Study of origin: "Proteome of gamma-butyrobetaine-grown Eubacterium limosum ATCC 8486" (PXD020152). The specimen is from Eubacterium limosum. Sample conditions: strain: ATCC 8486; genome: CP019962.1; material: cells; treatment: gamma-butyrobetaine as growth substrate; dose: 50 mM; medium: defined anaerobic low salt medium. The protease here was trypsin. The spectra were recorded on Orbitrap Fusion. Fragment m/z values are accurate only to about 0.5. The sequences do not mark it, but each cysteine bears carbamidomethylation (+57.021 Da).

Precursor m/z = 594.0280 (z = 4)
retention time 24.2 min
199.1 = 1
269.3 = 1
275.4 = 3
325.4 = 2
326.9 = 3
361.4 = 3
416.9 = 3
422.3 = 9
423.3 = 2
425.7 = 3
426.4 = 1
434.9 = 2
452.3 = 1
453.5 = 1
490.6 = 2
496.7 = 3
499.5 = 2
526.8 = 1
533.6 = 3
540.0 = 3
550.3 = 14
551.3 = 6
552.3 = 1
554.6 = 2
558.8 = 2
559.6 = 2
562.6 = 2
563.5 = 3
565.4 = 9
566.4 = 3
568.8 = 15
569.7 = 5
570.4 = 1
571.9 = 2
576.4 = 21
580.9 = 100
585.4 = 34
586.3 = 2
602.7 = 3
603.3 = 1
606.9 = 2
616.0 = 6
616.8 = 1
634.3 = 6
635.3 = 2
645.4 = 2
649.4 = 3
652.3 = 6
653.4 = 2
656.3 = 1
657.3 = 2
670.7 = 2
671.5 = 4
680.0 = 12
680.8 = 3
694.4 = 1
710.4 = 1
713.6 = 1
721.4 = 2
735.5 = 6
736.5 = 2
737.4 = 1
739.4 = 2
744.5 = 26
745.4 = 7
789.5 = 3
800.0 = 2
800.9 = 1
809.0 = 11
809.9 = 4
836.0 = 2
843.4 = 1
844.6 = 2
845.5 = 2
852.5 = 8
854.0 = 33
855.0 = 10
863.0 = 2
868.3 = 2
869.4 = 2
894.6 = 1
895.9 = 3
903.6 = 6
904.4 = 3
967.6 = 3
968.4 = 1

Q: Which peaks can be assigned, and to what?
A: 854.0 is b15-H2O++; 744.5 is y13++; 568.8 is y15+++; 550.3 is y5; 680.0 is y12++; 809.0 is y14++; 565.4 is b5-H2O; 422.3 is y4; 852.5 is y15++; 652.3 is b6-H2O; 616.0 is y11++; 649.4 is y6; 895.9 is y16++; 739.4 is b7-H2O; 423.3 is y4 M+1

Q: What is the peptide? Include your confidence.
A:
* EDKPLSSEEQEHADEVQFGAK | 99%

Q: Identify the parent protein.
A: Uncharacterized protein (B2M23_10700, A0AAC9QU55), residues 48 to 68.

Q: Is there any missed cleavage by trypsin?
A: None.

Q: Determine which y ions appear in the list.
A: y4, y5, y6, y11, y12, y13, y14, y15 and y16.

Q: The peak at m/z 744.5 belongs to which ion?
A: mz=744.5; ion=y13++; description=the last 13 residues (EQEHADEVQFGAK), charge 2+